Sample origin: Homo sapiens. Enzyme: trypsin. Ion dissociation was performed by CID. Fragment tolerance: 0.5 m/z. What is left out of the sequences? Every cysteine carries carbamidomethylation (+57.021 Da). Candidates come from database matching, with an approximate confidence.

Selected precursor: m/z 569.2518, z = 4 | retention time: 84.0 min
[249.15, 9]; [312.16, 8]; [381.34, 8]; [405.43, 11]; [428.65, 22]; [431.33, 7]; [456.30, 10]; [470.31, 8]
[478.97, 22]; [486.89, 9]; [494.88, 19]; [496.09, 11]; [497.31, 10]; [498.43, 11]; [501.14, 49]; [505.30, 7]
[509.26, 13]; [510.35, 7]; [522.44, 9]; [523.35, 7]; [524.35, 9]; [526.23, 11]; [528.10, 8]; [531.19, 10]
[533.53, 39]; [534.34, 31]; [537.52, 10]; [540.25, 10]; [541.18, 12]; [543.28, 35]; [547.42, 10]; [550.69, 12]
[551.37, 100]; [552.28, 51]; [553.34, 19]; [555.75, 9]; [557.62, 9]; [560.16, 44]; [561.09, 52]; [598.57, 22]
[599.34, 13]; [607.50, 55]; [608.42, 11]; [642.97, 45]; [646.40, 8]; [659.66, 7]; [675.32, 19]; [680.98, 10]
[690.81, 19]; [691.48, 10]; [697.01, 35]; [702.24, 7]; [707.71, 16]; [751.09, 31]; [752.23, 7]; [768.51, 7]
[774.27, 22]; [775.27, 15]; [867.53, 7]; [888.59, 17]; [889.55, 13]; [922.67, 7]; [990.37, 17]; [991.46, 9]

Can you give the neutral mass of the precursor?
It comes to 2272.978 Da, via (m/z − 1.00728) × 4.

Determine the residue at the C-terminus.
The residue is arginine (R).

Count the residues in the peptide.
20 amino acid residues.

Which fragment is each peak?
478.97 y8++ | 543.28 y9++ | 607.50 y10++ | 405.43 y10+++ | 642.97 y11++ | 707.71 y12++ | 751.09 y13++ | 501.14 y13+++ | 922.67 y16++ | 697.01 y18+++ | 675.32 b6 | 774.27 b7 | 990.37 b9 | 531.19 b10++ | 659.66 b12++ | 522.44 b10-H2O++ | 528.10 b5-H2O or y14-H2O+++ | 991.46 b9 M+1

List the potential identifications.
GEDEDEVSEAQETPDHAIFR
Reliability: very strong, 99%

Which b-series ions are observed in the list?
b6, b7, b9, b10 and b12.

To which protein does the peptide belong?
Adipocyte enhancer-binding protein 1 (AEBP1, Q8IUX7), residues 794 to 813.